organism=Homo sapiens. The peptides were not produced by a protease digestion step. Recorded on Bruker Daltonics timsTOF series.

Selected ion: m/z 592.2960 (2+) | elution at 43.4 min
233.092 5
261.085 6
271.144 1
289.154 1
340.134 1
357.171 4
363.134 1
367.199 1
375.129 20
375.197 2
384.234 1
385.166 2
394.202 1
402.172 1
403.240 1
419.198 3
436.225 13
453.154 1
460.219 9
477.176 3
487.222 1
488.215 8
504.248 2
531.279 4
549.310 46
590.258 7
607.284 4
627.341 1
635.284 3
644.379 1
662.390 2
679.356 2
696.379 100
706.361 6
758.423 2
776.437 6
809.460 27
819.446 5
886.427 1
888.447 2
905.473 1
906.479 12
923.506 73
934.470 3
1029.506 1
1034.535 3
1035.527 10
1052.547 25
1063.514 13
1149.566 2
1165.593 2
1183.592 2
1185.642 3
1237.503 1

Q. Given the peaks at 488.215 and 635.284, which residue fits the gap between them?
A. Observed 147.069, residue mass 147.068, matched to phenylalanine (F).

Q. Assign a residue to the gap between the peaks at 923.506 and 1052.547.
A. Taking the difference yields 129.041, in agreement with glutamate (E), residue mass 129.043.

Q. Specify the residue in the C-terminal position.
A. It is phenylalanine (F).

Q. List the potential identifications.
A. MENLFINRF, probability 99%

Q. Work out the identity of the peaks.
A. y3 +NRF = 436.225, y4 +I = 549.310, y5 +F = 696.379, y6 +L = 809.460, y7 +N = 923.506, y8 +E = 1052.547, b2 +ME = 261.085, b3 +N = 375.129, b4 +L = 488.215, b5 +F = 635.284, y3-NH3 = 419.198, y5-NH3 = 679.356, y7-NH3 = 906.479, y8-H2O = 1034.535, y8-NH3 = 1035.527, a2 = 233.092, a4 = 460.219, a5 = 607.284, precursor = 1183.592, internal ENL = 357.171, internal NLF = 375.197, internal INR = 384.234, internal ENLF = 504.248

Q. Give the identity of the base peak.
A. The peak at m/z 696.379 comes from y5, that is, the last 5 residues (FINRF), charge 1+.

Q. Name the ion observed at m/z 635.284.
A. The ion observed at m/z 635.284 is b5. It represents the first 5 residues (MENLF), charge 1+.

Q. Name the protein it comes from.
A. Polyunsaturated fatty acid 5-lipoxygenase (ALOX5, P09917), residues 186 to 194.